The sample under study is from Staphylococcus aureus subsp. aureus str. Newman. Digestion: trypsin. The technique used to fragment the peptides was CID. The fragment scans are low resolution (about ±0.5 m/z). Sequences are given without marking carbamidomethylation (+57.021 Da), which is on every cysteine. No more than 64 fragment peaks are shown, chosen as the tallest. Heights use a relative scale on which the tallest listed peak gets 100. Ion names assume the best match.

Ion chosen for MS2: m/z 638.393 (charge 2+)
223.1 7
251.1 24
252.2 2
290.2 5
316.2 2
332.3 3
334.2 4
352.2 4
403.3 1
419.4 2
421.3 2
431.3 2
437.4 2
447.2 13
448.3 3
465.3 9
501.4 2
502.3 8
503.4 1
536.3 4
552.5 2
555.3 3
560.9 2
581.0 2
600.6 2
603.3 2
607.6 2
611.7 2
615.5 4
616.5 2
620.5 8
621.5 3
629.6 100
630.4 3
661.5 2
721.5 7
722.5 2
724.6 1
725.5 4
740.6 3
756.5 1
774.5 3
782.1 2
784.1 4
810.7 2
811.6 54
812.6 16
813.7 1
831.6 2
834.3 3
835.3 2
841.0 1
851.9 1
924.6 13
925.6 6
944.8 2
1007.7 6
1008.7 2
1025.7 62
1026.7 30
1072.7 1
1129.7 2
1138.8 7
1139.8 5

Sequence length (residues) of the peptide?
The peptide has 13 residues.

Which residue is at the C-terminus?
Lysine, i.e. K.

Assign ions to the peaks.
b2 251.1 | y4 332.3 | b3-H2O 334.2 | b3 352.2 | a4 437.4 | b4-H2O 447.2 | b4 465.3 | y6 502.3 | y6 isotope 503.4 | y7 615.5 | y7 isotope 616.5 | precursor-H2O^2 629.6 | b6 661.5 | b7 774.5 | y9 811.6 | y9 isotope 812.6 | b8 831.6 | y10 924.6 | y10 isotope 925.6 | y11-H2O 1007.7 | y11 1025.7 | y11 isotope 1026.7 | b11 1072.7 | b12 1129.7 | y12 1138.8 | y12 isotope 1139.8

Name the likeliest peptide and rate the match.
HLTIPVIGIGAGK
Conf.: secure

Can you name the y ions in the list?
y4, y6, y7, y9, y10, y11 and y12.